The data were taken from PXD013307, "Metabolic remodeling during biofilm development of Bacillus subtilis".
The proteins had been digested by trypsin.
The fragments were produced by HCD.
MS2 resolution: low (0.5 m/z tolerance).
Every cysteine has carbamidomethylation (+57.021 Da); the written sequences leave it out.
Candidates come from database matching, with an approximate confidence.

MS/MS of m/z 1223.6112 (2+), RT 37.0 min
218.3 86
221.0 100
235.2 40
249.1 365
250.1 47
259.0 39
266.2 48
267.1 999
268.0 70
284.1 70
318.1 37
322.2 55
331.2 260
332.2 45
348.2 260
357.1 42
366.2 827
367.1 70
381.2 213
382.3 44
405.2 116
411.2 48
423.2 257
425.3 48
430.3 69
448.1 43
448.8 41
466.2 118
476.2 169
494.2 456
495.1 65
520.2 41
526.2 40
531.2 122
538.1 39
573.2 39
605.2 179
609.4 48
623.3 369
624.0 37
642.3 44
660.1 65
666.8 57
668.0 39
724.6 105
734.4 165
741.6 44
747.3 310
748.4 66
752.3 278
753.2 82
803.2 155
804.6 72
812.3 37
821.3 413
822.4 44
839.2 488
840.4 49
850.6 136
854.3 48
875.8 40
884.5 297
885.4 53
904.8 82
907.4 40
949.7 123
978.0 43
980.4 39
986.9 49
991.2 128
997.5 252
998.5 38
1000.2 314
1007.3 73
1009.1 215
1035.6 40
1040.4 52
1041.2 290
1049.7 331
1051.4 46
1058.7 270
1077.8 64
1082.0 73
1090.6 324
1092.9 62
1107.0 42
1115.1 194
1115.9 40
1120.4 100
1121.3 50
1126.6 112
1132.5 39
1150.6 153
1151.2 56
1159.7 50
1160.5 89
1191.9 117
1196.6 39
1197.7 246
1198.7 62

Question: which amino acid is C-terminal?
It is lysine (K).

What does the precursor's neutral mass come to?
A neutral mass of 2445.208 Da follows from (m/z − 1.00728) × 2.

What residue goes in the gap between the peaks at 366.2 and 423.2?
Gap of 57.0 observed, consistent with residue mass 57.0 for glycine (G).

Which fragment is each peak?
249.1  b2-H2O
267.1  b2
331.2  y3
348.2  b3-H2O
366.2  b3
367.1  b3 iso1
405.2  b4-H2O
423.2  b4
430.3  y4
466.2  a5
476.2  b5-H2O
494.2  b5
495.1  b5 iso1
531.2  y5
605.2  b6-H2O
623.3  b6
642.3  y6-H2O
747.3  y7
748.4  y7 iso1
752.3  b7
753.2  b7 iso1
821.3  b8-H2O
822.4  b8-H2O iso1
839.2  b8
840.4  b8 iso1
884.5  y8
885.4  y8 iso1
997.5  y9
998.5  y9 iso1
1009.1  b19(2+)
1041.2  y20(2+)
1090.6  y21(2+)
1115.1  b21(2+)
1120.4  b11
1121.3  b11 iso1
1126.6  y10
1197.7  y11
1198.7  y11 iso1

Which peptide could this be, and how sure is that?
{"EHVGAEESPALEAELHSETVIAK": "99%"}

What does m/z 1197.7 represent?
That's y11 at m/z 1197.7, in other words the last 11 residues (AELHSETVIAK), charge 1+.

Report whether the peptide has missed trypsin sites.
Zero.